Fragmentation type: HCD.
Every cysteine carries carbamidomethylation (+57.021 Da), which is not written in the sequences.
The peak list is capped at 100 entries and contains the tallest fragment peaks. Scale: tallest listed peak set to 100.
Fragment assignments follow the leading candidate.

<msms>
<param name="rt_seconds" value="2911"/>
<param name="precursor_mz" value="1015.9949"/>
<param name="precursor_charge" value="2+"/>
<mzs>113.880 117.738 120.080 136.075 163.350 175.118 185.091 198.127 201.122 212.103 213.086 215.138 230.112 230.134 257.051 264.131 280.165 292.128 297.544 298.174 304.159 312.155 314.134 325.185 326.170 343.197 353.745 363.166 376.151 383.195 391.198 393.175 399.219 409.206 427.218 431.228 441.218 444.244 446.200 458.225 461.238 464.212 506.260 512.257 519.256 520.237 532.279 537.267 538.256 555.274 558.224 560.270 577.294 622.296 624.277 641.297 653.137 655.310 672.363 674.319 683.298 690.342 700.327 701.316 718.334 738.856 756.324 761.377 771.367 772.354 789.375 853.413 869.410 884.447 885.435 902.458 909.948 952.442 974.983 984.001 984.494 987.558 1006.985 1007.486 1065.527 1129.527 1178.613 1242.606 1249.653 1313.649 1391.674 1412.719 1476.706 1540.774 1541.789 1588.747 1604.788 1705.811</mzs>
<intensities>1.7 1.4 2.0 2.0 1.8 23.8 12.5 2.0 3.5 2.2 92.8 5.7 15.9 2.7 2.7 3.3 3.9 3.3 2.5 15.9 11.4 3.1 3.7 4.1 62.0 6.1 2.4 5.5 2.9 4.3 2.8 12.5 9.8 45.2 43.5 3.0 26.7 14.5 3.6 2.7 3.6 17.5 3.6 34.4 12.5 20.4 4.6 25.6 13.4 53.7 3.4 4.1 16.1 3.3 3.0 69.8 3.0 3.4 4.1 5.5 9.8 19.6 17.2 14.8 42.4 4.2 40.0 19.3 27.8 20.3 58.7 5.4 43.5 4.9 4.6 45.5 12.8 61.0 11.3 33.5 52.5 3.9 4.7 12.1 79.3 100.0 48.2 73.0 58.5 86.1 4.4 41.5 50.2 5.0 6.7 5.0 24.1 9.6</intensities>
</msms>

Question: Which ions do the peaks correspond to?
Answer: [(175.118, "y1+"), (304.159, "y2+"), (441.218, "y3+"), (512.257, "y4+"), (641.297, "y5+"), (756.324, "y6+"), (869.410, "y7+"), (1129.527, "y9+"), (1242.606, "y10+"), (1313.649, "y11+"), (1476.706, "y12+"), (738.856, "y12++"), (1705.811, "y14+"), (853.413, "y14++"), (909.948, "y15++"), (213.086, "b2+"), (326.170, "b3+"), (427.218, "b4+"), (555.274, "b5+"), (718.334, "b6+"), (789.375, "b7+"), (902.458, "b8+"), (624.277, "y5-NH3+"), (952.442, "y8-CH4SO+"), (1065.527, "y9-CH4SO+"), (1178.613, "y10-CH4SO+"), (1249.653, "y11-CH4SO+"), (1412.719, "y12-CH4SO+"), (1540.774, "y13-CH4SO+"), (409.206, "b4-H2O+"), (537.267, "b5-H2O+"), (538.256, "b5-NH3+"), (700.327, "b6-H2O+"), (701.316, "b6-NH3+"), (771.367, "b7-H2O+"), (772.354, "b7-NH3+"), (884.447, "b8-H2O+"), (885.435, "b8-NH3+"), (185.091, "a2+"), (298.174, "a3+"), (399.219, "a4+"), (690.342, "a6+"), (761.377, "a7+"), (1006.985, "precursor-H2O++"), (1007.486, "precursor-NH3++"), (212.103, "TQ-H2O internal"), (215.138, "LT internal"), (230.112, "TQ internal"), (264.131, "QY-CO internal"), (292.128, "QY internal"), (325.185, "LTQ-H2O internal"), (343.197, "LTQ internal"), (363.166, "QYA internal"), (376.151, "M[Oxidation]LD internal"), (393.175, "TQY internal"), (458.225, "DLTQ internal"), (464.212, "TQYA internal"), (506.260, "LTQY internal"), (136.075, "imm. Y"), (1541.789, "y13-CH4SO+ isotope")]

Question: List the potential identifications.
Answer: PDLTQYAIIM[Oxidation]LDEAHER - confident, 98%

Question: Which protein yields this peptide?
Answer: ATP-dependent RNA helicase DHX8 (DHX8, Q14562), residues 674 to 690.

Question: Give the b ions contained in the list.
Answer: b2, b3, b4, b5, b6, b7 and b8.

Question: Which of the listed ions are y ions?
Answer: y1, y2, y3, y4, y5, y6, y7, y9, y10, y11, y12, y14 and y15.